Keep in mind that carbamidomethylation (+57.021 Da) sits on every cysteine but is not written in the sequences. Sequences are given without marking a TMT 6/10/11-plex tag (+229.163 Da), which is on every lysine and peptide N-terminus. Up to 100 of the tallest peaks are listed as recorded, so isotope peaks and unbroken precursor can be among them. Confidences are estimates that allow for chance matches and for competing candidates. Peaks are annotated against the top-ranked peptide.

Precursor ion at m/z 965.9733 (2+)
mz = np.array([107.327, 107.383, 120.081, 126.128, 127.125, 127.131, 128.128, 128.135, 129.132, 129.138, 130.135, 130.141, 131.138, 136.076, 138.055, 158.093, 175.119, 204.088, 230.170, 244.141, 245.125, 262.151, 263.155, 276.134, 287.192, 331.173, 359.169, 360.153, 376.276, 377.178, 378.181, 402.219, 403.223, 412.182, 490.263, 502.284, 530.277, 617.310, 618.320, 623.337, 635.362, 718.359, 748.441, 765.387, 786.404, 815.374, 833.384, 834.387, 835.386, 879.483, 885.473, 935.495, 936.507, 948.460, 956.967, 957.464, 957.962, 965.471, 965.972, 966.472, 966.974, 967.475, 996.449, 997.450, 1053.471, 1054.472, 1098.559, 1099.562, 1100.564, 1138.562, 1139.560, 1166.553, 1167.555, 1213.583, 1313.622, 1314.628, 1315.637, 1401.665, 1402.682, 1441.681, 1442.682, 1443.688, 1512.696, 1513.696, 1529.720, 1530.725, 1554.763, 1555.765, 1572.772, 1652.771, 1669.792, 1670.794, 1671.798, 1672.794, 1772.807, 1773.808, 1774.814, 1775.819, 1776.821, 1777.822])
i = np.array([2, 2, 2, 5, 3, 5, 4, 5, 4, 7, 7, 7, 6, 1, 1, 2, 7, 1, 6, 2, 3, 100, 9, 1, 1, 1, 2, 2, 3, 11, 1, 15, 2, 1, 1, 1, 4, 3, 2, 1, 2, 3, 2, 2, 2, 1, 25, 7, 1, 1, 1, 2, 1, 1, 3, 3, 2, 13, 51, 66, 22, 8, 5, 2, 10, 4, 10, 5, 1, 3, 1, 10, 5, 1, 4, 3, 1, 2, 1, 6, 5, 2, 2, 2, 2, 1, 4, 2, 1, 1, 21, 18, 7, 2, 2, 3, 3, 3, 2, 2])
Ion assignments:
imm. F	120.081
reporter ion	126.128
reporter ion	127.125
reporter ion	127.131
reporter ion	128.128
reporter ion	128.135
reporter ion	129.132
reporter ion	129.138
reporter ion	130.135
reporter ion	130.141
reporter ion	131.138
imm. Y	136.076
y1-NH3	158.093
y1	175.119
whole tag	230.170
y2-H2O	244.141
y2-NH3	245.125
y2	262.151
y2 iso1	263.155
int(FQ)	276.134
b1	287.192
y3-H2O	359.169
y3-NH3	360.153
y3	377.178
y3 iso1	378.181
b2	402.219
b2 iso1	403.223
y4	490.263
a3	502.284
b3	530.277
b4	617.310
b5	718.359
y6	765.387
b6-H2O	815.374
b6	833.384
b6 iso1	834.387
b6 iso2	835.386
y8	935.495
precursor-H2O(2+)	956.967
precursor-H2O(2+) iso1	957.464
precursor-H2O(2+) iso2	957.962
precursor(2+)	965.972
precursor(2+) iso1	966.472
precursor(2+) iso2	966.974
precursor(2+) iso3	967.475
b7	996.449
b7 iso1	997.450
b8	1053.471
b8 iso1	1054.472
y9	1098.559
y9 iso1	1099.562
y9 iso2	1100.564
a9	1138.562
a9 iso1	1139.560
b9	1166.553
b9 iso1	1167.555
y10	1213.583
b10	1313.622
b10 iso1	1314.628
b10 iso2	1315.637
y12	1401.665
b11	1441.681
b11 iso1	1442.682
b11 iso2	1443.688
y13-NH3	1512.696
y13-NH3 iso1	1513.696
y13	1529.720
y13 iso1	1530.725
b12	1554.763
b12 iso1	1555.765
b13-NH3	1652.771
b13	1669.792
b13 iso1	1670.794
b13 iso2	1671.798
b13 iso3	1672.794
Interpretation: GDQSTDYGIFQIN(deam)SR
Estimated probability: 99%
PTMs: deamidation on N13
Elemental formula: C80[13C]4H128N21[15N]O30
Calculated monoisotopic mass: 1929.9271 Da
Precursor mass error: +2.5 ppm
Matched intensity: 91%
Taxon: Mus musculus
Order taken from the database: none

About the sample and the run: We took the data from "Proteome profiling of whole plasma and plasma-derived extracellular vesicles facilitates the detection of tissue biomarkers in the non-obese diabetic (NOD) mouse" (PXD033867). The specimen is from Mus musculus. Sample details: strain: NOD; fraction: HiRIEF fraction 01. The protease used was trypsin. Setup: Q Exactive HF, HCD.